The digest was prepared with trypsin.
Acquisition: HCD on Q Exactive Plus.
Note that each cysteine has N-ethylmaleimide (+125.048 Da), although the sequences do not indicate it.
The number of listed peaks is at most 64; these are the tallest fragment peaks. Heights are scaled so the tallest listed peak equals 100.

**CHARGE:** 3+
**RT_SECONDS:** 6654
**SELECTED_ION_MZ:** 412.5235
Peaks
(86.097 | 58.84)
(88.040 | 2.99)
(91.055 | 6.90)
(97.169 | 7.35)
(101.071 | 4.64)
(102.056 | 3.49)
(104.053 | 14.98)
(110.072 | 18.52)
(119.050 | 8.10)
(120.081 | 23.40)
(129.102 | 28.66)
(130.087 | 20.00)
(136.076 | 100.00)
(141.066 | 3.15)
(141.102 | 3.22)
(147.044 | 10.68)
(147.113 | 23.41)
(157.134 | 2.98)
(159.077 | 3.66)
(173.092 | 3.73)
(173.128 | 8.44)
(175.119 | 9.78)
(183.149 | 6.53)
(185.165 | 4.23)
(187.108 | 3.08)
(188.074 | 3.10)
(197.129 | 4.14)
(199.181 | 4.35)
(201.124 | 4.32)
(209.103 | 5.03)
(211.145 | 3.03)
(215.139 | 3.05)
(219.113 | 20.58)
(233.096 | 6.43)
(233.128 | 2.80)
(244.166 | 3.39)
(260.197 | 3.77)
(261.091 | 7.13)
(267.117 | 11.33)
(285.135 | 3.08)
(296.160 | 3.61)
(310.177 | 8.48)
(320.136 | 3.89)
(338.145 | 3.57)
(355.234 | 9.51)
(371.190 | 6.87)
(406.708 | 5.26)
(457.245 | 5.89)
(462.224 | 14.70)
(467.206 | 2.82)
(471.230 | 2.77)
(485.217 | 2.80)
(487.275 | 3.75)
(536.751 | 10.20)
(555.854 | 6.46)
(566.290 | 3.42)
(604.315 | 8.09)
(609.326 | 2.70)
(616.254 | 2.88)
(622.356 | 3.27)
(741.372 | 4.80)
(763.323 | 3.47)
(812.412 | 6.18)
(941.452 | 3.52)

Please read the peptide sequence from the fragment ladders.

The precursor m/z of 412.5235 at charge 3+ translates to a neutral mass of 1234.549 Da.

y ions read from the C-terminal end; the starting point is water plus a proton (19.018):
y1 147.113: +128.095 = K
y2 310.177: +163.064 = Y
y3 457.245: +147.068 = F
y4 604.315: +147.070 = F
y5 741.372: +137.057 = H
y6 812.412: +71.040 = A
y7 941.452: +129.040 = E
From the last y ion up to MH+: 294.10 = a gap (could be F + M(+15.99), or M + Y, in either order)

Putting the steps together: {294.10}EAHFFYK. This is not a full sequence.

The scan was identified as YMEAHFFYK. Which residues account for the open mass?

YM accounts for the 294.10 gap (calc. 294.104).
The peptide's calculated mass is 1234.548 Da.

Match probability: 99%
Fragment ions:
imm(Y): 136.076
y1-18: 129.102
y1: 147.113
imm(F): 120.081
y1-17: 130.087
imm(H): 110.072
imm(M): 104.053
y7-18^2: 462.224
a2: 267.117
y8^2: 536.751
y2: 310.177
y4: 604.315
int ME: 261.091
y5^2: 371.190
int ME-28: 233.096
y6: 812.412
y3: 457.245
y6^2: 406.708
int AH: 209.103
y5: 741.372
int EAH-18: 320.136
int EAH: 338.145
y7: 941.452
imm(E): 102.056
int HF: 285.135
int EAHF: 485.217
y7^2: 471.230